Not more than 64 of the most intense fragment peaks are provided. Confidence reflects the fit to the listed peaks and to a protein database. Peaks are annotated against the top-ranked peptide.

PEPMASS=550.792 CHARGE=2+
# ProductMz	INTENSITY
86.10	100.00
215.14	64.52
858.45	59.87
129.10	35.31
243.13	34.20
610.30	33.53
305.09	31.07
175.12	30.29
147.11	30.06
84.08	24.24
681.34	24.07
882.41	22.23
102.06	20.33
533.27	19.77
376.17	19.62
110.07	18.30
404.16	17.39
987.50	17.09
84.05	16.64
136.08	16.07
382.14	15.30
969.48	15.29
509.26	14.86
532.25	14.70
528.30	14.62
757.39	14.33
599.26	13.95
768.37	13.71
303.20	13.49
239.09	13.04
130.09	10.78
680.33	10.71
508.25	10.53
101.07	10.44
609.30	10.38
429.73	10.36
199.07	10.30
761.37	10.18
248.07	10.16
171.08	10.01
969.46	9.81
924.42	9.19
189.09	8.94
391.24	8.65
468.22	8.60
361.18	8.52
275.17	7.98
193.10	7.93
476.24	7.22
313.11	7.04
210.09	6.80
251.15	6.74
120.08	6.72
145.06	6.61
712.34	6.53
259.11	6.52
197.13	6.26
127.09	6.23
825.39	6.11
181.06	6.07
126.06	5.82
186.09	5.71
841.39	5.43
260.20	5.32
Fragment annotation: [(147.11, "y1 +K"), (260.20, "y2 +L"), (391.24, "y3 +M"), (528.30, "y4 +H"), (757.39, "y6 +TQ"), (858.45, "y7 +T"), (429.73, "y7^2"), (987.50, "y8 +E"), (243.13, "b2 +LE"), (841.39, "b7"), (129.10, "y1-H2O"), (130.09, "y1-NH3"), (969.48, "y8-H2O"), (215.14, "a2"), (84.05, "E-H2O immonium"), (84.08, "K-NH3 immonium"), (86.10, "L/I immonium"), (101.07, "Q immonium"), (102.06, "E immonium"), (110.07, "H immonium")]
Best candidate: LETTQHMLK
Assignment confidence: 99%
Alternatives: nothing close
Calculated monoisotopic mass: 1099.5696 Da | Share of listed intensity explained: 49% | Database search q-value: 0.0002 | From protein: 4-alpha-glucanotransferase (malQ, A0A7H8UBX3) | Location: 233-241 | Order not fixed by the main ion series: T4-Q5

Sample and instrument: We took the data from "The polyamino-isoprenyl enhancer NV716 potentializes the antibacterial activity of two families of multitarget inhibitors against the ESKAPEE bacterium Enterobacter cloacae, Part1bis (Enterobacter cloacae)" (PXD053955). The sample was sourced from Enterobacter cloacae. Conditions of this sample: strain: ATCC 23355; material: cell lysate; extract: streptavidin enrichment of click-labelled proteins. The protease used was trypsin. Run on Q Exactive Plus. Where isotope peaks gave a fragment's charge, it was converted to its singly charged m/z.